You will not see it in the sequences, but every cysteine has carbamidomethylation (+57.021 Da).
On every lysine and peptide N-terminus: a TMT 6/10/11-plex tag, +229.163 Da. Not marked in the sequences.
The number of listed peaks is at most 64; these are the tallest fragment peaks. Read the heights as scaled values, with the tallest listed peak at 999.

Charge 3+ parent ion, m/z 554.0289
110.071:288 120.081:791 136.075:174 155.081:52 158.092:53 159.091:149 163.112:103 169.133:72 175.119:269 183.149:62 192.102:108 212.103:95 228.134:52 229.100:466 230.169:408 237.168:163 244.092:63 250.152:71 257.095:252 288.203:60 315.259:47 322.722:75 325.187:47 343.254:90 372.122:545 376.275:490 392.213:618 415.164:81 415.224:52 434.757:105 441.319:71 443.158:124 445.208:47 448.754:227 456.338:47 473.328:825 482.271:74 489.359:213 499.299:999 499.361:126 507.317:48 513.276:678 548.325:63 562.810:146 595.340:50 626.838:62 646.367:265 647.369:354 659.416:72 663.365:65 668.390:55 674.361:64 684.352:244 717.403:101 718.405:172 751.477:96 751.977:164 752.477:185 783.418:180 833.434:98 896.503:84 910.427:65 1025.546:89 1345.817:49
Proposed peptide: ILIAKPIMFR
ID confidence: 90%
Close rivals: none
Modified residues: only the fixed ones | Monoisotopic mass: 1659.0675 Da | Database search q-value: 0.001 | Species: Mus musculus | Measured neutral mass: 1659.065 Da
Fragment annotation: [(120.081, "imm F"), (158.092, "y(1)-17"), (175.119, "y(1)"), (230.169, "intact tag"), (315.259, "a(1)"), (343.254, "b(1)"), (456.338, "b(2)"), (499.361, "b(5)^2+"), (659.416, "y(9)^2+"), (663.365, "y(5)")]
Likely interfering peptide: ITSHDIEVQDFLIPK, 4+, precursor 554.07. Ions: y(1) 376.275, y(2) 473.328, b(4) 668.390, b(5) 783.418, b(6) 896.503, b(7) 1025.546

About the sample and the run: The sample under study is from Mus musculus. Experimental condition: strain: C57BL/6N; sex: male and female mixed in TMT set. Digestion: trypsin. Measured on Orbitrap Exploris 240 (HCD).